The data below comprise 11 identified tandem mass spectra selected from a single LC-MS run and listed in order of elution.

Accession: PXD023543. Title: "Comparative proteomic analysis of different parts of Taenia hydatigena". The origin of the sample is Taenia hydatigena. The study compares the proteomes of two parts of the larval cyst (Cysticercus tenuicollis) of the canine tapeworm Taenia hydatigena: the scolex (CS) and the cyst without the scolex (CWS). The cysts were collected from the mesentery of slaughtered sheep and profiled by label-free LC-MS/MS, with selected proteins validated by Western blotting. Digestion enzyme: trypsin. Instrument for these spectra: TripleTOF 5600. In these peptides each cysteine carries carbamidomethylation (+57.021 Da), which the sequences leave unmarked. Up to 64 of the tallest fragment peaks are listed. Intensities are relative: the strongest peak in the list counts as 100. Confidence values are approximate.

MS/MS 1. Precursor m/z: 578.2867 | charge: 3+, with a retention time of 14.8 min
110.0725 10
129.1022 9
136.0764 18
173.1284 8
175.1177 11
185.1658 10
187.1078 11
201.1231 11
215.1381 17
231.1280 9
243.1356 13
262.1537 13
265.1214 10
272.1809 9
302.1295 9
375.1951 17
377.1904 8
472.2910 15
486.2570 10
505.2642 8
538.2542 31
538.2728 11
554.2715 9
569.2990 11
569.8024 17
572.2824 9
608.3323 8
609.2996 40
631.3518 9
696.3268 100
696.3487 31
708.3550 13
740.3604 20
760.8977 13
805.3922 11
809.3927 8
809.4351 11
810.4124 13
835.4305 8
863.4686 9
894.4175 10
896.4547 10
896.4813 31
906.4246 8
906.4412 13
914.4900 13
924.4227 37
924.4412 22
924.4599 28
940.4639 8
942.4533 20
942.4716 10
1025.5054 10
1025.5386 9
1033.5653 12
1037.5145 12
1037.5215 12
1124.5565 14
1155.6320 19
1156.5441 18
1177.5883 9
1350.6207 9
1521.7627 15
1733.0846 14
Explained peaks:
immonium H	110.0725
immonium Y	136.0764
y1+	175.1177
y3+	375.1951
b3-H2O+	377.1904
y4+	538.2542
b10-NH3++	554.2715
precursor-H2O+++	572.2824
y5+	609.2996
y6+	696.3268
b6+	708.3550
b8-H2O+	906.4246
b8+	924.4412
y9+	1025.5054
b9+	1037.5215
b10+	1124.5565
b11-H2O+	1177.5883
Peptide: KHEAIETDISAYAER
How sure: near certain
Alternatives: none
Calculated monoisotopic mass: 1731.8428 Da | Share of listed intensity explained: 35% | Bond coverage: 7 of 14

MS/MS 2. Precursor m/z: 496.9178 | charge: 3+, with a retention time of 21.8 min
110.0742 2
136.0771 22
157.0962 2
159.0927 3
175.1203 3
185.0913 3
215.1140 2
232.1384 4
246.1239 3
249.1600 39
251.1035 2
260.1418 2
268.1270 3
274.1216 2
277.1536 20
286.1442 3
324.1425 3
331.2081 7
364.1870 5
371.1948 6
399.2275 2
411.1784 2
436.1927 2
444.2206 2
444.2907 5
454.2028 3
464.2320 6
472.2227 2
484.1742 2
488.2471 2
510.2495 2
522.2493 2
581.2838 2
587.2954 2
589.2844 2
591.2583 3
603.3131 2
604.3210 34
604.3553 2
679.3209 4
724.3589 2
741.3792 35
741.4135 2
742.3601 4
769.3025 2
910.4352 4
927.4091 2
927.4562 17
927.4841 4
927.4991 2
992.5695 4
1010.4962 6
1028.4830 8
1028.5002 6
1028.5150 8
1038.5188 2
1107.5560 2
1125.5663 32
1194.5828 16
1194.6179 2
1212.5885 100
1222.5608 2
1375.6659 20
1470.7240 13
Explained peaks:
immonium Y	136.0771
VG internal	157.0962
immonium W	159.0927
y1+	175.1203
SP internal	185.0913
y2-NH3+	215.1140
y2+	232.1384
CI-CO internal	246.1239
a2+	249.1600
YS internal	251.1035
CI internal	274.1216
b2+	277.1536
WH internal	324.1425
y3+	331.2081
b3+	364.1870
y6++	371.1948
HCI internal	411.1784
y4+	444.2907
y7++	464.2320
WHC internal	484.1742
HCIV internal	510.2495
y5-NH3+	587.2954
y5+	604.3210
y11-H2O++	679.3209
y6-NH3+	724.3589
y6+	741.3792
y7-NH3+	910.4352
y7+	927.4562
y8-H2O+	1010.4962
y8+	1028.5150
y9-H2O+	1107.5560
y9+	1125.5663
y10-H2O+	1194.5828
y10+	1212.5885
y11+	1375.6659
Peptide: LYSPTWHCIVGR
How sure: near certain
Alternatives: none
Calculated monoisotopic mass: 1487.7344 Da | Share of listed intensity explained: 83% | Bond coverage: 11 of 11

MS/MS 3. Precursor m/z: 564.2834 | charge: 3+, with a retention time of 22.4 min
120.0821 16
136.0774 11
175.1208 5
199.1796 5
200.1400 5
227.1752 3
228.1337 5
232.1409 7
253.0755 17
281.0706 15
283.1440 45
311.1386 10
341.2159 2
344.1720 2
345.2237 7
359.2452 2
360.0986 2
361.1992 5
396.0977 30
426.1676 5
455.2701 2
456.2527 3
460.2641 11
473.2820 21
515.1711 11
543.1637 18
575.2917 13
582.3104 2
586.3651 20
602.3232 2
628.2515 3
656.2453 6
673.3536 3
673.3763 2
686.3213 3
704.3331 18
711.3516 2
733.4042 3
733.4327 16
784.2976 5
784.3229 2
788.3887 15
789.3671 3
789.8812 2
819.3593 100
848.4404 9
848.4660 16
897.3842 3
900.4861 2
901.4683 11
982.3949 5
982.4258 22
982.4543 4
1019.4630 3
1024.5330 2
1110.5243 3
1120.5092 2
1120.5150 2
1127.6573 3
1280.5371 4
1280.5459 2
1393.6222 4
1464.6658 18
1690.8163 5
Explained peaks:
immonium Y	136.0774
y1+	175.1208
a2+	199.1796
b2+	227.1752
y4-NH3++	283.1440
y4+	582.3104
y5+	711.3516
y13++	789.3671
y8+	1019.4630
y9+	1120.5150
y10+	1280.5459
y11+	1393.6222
y12+	1464.6658
Peptide: ILALCTGNHELYMR
How sure: near certain
Alternatives: none
Calculated monoisotopic mass: 1689.8331 Da | Share of listed intensity explained: 17% | Bond coverage: 9 of 13

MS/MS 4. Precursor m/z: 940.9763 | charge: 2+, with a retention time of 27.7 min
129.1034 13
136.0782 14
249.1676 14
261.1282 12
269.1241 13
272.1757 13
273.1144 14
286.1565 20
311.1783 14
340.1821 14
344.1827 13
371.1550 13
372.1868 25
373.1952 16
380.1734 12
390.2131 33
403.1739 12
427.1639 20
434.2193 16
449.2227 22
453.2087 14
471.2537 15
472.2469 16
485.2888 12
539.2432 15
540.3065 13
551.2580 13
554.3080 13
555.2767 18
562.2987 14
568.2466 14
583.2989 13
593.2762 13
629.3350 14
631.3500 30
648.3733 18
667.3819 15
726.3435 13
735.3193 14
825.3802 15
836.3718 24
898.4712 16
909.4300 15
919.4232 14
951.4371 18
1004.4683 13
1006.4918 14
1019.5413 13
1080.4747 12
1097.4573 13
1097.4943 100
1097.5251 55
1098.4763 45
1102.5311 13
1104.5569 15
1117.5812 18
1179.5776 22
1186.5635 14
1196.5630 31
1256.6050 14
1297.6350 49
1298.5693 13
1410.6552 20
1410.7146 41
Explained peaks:
immonium Y	136.0782
y2-NH3+	286.1565
b4+	372.1868
y3+	390.2131
b5+	471.2537
b7-H2O+	667.3819
y9-NH3+	1080.4747
y9+	1097.4943
y10+	1196.5630
y11+	1297.6350
y12+	1410.7146
Peptide: VSNAVITVPAYFNDSQR
How sure: very likely
Alternatives: none
Calculated monoisotopic mass: 1879.9428 Da | Share of listed intensity explained: 29% | Bond coverage: 6 of 16 | Protein: Stress-70 protein, mitochondrial (TASK_LOCUS9119, A0A0R3WE86)

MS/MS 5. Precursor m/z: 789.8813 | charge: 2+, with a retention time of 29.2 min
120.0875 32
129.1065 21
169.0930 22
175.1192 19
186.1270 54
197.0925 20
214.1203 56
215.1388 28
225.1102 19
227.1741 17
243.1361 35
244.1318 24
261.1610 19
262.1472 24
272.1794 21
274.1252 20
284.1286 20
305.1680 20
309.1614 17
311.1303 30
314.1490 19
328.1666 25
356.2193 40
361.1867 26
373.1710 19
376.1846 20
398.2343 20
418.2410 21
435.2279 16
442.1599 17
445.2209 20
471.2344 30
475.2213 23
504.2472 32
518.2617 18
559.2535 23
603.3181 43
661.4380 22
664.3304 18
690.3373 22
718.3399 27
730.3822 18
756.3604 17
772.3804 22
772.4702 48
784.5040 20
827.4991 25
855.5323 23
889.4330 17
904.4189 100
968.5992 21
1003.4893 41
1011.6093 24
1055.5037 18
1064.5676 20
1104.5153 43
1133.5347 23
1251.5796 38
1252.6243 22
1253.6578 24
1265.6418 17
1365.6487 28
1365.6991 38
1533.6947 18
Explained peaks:
a2+	186.1270
b2-NH3+	197.0925
b2+	214.1203
y2-H2O+	244.1318
b3-NH3+	311.1303
b3+	328.1666
VNF internal	361.1867
y3-NH3+	373.1710
b4+	475.2213
y5+	504.2472
b5-NH3+	559.2535
y6+	603.3181
y7+	718.3399
y8+	904.4189
y9+	1003.4893
y10+	1104.5153
y11+	1251.5796
y12+	1365.6487
Peptide: NVNFTVWDVGGQDK
How sure: near certain
Alternatives: none
Calculated monoisotopic mass: 1577.7474 Da | Share of listed intensity explained: 39% | Bond coverage: 8 of 13

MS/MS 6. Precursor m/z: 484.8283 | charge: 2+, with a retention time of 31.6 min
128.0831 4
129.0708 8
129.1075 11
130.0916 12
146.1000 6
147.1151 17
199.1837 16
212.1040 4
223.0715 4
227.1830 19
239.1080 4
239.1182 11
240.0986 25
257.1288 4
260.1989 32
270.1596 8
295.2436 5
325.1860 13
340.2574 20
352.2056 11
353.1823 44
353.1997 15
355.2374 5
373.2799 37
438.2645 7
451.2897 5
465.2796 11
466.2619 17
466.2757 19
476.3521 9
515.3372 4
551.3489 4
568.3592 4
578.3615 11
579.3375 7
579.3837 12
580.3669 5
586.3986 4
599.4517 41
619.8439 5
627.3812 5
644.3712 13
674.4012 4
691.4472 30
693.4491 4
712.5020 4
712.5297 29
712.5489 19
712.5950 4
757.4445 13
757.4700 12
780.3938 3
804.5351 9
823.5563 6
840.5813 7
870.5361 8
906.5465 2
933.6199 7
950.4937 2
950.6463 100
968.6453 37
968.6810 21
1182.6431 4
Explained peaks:
y1+	147.1151
b2-H2O+	239.1182
b2-NH3+	240.0986
b2+	257.1288
y2+	260.1989
b3-NH3+	353.1823
QLL internal	355.2374
y3+	373.2799
b4-H2O+	465.2796
b4-NH3+	466.2619
b5-H2O+	578.3615
y5+	599.4517
b6-H2O+	691.4472
y6+	712.5297
b7-H2O+	804.5351
y7-NH3+	823.5563
y7+	840.5813
Peptide: QQLLLLLK
How sure: near certain
Alternatives: none
Calculated monoisotopic mass: 967.6430 Da | Share of listed intensity explained: 40% | Bond coverage: 6 of 7 | Protein: Indoleamine 23-dioxygenase 1 (TcWFU_002765, A0ABR4Q5K1)

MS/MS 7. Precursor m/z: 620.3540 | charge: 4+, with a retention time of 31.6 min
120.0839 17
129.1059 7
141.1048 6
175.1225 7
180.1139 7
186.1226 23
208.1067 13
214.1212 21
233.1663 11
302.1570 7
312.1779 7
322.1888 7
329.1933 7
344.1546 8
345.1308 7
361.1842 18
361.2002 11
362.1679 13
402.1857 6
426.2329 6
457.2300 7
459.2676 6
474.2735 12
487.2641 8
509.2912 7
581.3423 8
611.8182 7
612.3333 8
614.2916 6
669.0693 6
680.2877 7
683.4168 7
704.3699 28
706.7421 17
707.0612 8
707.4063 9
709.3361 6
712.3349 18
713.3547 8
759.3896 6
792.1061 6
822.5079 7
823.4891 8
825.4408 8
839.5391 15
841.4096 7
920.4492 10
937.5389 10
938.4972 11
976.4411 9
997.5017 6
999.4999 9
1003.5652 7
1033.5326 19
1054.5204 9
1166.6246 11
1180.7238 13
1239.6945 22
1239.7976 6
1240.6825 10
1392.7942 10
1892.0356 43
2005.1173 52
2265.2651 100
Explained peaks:
a2+	186.1226
b2+	214.1212
y3+	329.1933
b3-NH3+	344.1546
b3+	361.1842
DIID internal	457.2300
b4+	474.2735
y5-NH3+	581.3423
y20+++	706.7421
y8-NH3+	822.5079
y9-NH3+	937.5389
b11-NH3+	1166.6246
y11+	1180.7238
precursor++	1239.6945
y13+	1392.7942
y18+	1892.0356
y19+	2005.1173
y21+	2265.2651
Peptide: NVFIIGATNRPDIIDGAILRPGR
How sure: very likely
Alternatives: none
Calculated monoisotopic mass: 2477.3867 Da | Share of listed intensity explained: 48% | Bond coverage: 7 of 22

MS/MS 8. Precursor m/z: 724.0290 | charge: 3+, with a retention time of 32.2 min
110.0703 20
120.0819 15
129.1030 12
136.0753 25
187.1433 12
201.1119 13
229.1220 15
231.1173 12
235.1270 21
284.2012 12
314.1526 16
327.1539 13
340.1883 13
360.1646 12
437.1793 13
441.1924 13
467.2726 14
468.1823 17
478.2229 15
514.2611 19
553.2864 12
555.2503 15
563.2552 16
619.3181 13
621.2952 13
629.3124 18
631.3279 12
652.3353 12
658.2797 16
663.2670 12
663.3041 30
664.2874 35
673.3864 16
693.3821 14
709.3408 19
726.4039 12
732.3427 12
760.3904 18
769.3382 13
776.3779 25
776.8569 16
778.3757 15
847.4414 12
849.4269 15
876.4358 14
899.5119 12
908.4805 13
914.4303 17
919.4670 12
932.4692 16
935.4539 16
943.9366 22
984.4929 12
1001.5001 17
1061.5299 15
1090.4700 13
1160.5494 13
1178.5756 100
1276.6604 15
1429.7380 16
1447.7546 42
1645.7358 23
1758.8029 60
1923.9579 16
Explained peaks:
immonium H	110.0703
immonium F	120.0819
b3+	284.2012
IPE internal	340.1883
NDTH internal	468.1823
y5+	663.3041
y6+	776.3779
y16++	943.9366
y10-H2O+	1160.5494
y10+	1178.5756
y14+	1645.7358
y15+	1758.8029
Peptide: VAIQLNDTHPSFAIPEMMR
How sure: very likely
Alternatives: none
Calculated monoisotopic mass: 2169.0711 Da | Share of listed intensity explained: 30% | Bond coverage: 6 of 18

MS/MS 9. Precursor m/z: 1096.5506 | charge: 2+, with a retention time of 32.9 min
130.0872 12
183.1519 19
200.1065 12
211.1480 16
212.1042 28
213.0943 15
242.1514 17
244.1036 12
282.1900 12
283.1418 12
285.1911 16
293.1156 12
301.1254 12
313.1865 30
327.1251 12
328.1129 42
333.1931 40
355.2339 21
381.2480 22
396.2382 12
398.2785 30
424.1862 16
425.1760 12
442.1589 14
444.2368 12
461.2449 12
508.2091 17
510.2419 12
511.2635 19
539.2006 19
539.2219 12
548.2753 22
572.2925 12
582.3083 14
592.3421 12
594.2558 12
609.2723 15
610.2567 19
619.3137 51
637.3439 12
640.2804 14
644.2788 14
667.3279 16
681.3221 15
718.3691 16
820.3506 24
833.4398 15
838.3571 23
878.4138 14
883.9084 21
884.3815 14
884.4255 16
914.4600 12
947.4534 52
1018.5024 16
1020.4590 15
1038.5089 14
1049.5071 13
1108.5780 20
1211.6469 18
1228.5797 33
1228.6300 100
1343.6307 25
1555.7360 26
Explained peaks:
y1-NH3+	130.0872
LGA internal	242.1514
APN internal	283.1418
PDD internal	328.1129
y2+	333.1931
b4+	355.2339
NPDD internal	442.1589
y3+	461.2449
y4+	548.2753
y5+	619.3137
y16++	883.9084
y8+	947.4534
y9+	1018.5024
y11+	1228.6300
y14+	1555.7360
Peptide: ALLGAPNPDDPLANDVASQWK
How sure: near certain
Alternatives: none
Calculated monoisotopic mass: 2191.0909 Da | Share of listed intensity explained: 36% | Bond coverage: 10 of 20

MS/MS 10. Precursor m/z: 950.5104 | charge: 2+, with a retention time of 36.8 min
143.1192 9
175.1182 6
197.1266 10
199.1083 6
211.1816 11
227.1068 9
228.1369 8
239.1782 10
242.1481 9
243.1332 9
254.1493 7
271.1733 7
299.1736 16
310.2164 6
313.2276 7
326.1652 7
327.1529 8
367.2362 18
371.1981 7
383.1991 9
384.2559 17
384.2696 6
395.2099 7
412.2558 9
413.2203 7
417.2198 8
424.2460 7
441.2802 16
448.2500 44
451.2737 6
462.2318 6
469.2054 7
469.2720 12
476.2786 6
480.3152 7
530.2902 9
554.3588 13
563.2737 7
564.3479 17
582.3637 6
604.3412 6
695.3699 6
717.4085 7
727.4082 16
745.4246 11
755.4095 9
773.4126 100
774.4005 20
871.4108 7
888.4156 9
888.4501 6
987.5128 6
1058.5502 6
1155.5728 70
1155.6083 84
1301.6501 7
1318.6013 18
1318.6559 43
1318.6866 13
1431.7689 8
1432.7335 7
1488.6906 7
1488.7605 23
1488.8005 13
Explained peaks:
a2+	143.1192
y1+	175.1182
b3+	242.1481
b4+	299.1736
b5+	412.2558
a6+	441.2802
y4+	448.2500
b6-H2O+	451.2737
b6+	469.2720
y5+	563.2737
b7-H2O+	564.3479
b7+	582.3637
b8-H2O+	727.4082
b8+	745.4246
y7-H2O+	755.4095
y7+	773.4126
y8-NH3+	871.4108
y8+	888.4501
y9+	987.5128
y10+	1058.5502
y11+	1155.6083
y12-NH3+	1301.6501
y12+	1318.6559
y13+	1431.7689
y14+	1488.7605
Peptide: GIAGLGIYPAVDPLDSVSR
How sure: near certain
Alternatives: none
Calculated monoisotopic mass: 1899.0102 Da | Share of listed intensity explained: 54% | Bond coverage: 13 of 18

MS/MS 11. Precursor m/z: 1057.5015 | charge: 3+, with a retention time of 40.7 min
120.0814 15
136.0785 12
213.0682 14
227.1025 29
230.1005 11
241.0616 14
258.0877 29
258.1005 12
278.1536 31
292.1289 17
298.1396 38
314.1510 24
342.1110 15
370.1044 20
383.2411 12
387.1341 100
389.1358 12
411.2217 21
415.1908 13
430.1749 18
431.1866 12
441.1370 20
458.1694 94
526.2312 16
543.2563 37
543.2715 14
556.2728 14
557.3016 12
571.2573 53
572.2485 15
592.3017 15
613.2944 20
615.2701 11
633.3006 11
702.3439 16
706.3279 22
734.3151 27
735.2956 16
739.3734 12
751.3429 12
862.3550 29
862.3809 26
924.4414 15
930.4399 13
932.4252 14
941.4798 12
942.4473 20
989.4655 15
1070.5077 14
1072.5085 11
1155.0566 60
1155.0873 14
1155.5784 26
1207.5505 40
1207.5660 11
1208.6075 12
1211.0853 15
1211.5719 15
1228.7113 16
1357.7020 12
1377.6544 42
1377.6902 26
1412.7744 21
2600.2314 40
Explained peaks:
immonium F	120.0814
immonium Y	136.0785
PE internal	227.1025
b2+	258.0877
y2+	278.1536
YQ internal	292.1289
PEA internal	298.1396
b3+	387.1341
PEAL internal	411.2217
a4+	430.1749
b4+	458.1694
a5+	543.2563
b5+	571.2573
y5+	592.3017
PSFLGM internal	633.3006
PEALYQ internal	702.3439
b6+	734.3151
y6+	739.3734
b7+	862.3809
y8-NH3+	924.4414
y8+	941.4798
y9+	1070.5077
y21++	1155.0566
y10+	1207.5660
y12+	1377.6902
y23+	2600.2314
Peptide: CPEALYQPSFLGMEAVGIHETTFNSIMK
How sure: very likely
Alternatives: none
Calculated monoisotopic mass: 3169.4923 Da | Share of listed intensity explained: 55% | Bond coverage: 13 of 27 | Protein: Actin cytoplasmic 2 (TcWFU_002149, A0ABR4PZH9)